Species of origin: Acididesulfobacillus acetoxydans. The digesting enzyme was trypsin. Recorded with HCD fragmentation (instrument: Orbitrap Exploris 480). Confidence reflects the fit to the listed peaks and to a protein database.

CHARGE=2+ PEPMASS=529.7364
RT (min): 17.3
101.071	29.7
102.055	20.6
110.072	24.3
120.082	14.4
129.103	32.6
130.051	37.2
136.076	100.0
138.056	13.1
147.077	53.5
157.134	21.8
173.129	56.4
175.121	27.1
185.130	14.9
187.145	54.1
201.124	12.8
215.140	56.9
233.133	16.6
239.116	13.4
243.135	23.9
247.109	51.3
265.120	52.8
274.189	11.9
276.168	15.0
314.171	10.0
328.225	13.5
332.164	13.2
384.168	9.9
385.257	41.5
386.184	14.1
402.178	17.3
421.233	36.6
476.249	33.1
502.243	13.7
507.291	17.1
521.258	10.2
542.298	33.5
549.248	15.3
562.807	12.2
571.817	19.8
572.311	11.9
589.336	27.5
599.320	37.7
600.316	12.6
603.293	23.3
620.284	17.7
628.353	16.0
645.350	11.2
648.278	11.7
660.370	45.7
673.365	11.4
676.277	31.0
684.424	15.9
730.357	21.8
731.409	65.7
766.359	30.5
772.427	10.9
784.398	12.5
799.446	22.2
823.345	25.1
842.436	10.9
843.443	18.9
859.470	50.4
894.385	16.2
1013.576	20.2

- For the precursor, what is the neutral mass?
  Result 1057.458 Da; calc: (m/z − 1.00728) × 2.

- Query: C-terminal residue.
  Glutamine (Q).

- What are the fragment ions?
  y1 147.077 | y4 502.243 | y5 603.293 | y6 766.359 | y1-NH3 130.051 | b5-H2O 676.277 | b6-H2O 823.345 | b7-H2O 894.385 | a1 102.055 | a2 265.120 | internal-YTH-H2O 384.168 | internal-THF 386.184 | internal-YTH 402.178 | internal-YTHF 549.248 | imm Q 101.071 | imm H 110.072 | imm F 120.082 | imm Y 136.076

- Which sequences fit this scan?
  EYYTHFAQ, very high